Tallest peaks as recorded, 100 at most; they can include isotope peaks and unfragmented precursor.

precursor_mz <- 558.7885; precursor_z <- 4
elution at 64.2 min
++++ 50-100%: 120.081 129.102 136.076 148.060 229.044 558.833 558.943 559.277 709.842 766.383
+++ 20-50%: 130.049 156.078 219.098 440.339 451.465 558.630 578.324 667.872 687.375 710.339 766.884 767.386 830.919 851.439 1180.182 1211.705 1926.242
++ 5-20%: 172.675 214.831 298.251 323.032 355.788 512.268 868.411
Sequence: KKSTDHPKYSDMIVAAIQAE
Confidence in the match: strong, 90%
Other candidates: none close
Elemental formula: C97H158N26O32S
Calculated monoisotopic mass: 2231.1256 Da
Precursor error: -0.3 ppm
Bonds covered: 6 of 19
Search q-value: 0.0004
Organism: Homo sapiens
Precursor neutral mass: 2231.125 Da
Fragment annotation: [(148.060, "y1+"), (219.098, "y2+"), (129.102, "b2++"), (709.842, "b12++"), (766.383, "b13++"), (851.439, "b15++"), (130.049, "y1-H2O+"), (136.076, "Y immonium"), (710.339, "b12++ M+1"), (766.884, "b13++ M+1"), (767.386, "b13++ M+2")]

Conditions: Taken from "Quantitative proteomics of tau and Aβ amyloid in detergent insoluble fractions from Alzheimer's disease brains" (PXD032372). Organism: Homo sapiens. Experimental condition: material: frontal cortex; clinical group: Alzheimer's disease. Digest: Lys-N. Which instrument and fragmentation? Orbitrap Eclipse and HCD.